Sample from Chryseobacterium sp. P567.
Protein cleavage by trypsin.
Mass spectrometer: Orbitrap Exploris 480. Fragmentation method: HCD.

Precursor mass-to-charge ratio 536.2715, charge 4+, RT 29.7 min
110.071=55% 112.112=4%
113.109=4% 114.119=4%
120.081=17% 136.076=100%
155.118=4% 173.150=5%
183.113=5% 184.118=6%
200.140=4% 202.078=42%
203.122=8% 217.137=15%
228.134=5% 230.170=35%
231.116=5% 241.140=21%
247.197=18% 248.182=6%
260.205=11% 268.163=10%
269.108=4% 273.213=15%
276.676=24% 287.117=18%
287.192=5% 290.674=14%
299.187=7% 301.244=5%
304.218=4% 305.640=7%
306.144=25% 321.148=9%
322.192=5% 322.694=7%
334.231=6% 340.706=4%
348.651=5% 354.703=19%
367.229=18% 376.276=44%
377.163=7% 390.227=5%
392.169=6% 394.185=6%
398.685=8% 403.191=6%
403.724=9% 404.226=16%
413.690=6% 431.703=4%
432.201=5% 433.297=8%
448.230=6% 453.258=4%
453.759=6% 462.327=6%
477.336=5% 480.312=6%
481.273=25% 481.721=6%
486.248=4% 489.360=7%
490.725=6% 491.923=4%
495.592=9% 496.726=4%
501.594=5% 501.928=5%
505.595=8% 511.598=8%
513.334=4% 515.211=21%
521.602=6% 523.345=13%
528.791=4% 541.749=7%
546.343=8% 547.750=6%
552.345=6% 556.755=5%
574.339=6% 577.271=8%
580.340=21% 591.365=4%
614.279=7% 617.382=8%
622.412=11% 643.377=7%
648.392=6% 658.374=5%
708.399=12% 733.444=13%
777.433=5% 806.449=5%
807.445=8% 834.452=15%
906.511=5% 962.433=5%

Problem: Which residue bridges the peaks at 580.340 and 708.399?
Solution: Gap of 128.059 observed, consistent with residue mass 128.059 for glutamine (Q).

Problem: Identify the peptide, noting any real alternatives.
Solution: [TMT6plex]-HNVQVMIEGPGHVPMHM (99%)

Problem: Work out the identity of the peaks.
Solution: 287.12 = y2+, 515.21 = y4+, 614.28 = y5+, 962.43 = y9+, 481.72 = y9++, 367.23 = b1+, 184.12 = b1++, 481.27 = b2+, 241.14 = b2++, 580.34 = b3+, 290.67 = b3++, 708.40 = b4+, 354.70 = b4++, 269.11 = y2-H2O+, 552.35 = a3+, 110.07 = imm H, 230.17 = tag ion

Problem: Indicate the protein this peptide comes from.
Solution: Phosphomethylpyrimidine synthase (thiC, A0AAD1DWB7, Chryseobacterium indologenes), residues 408 to 424 (not unique: other genes encoding it, 1).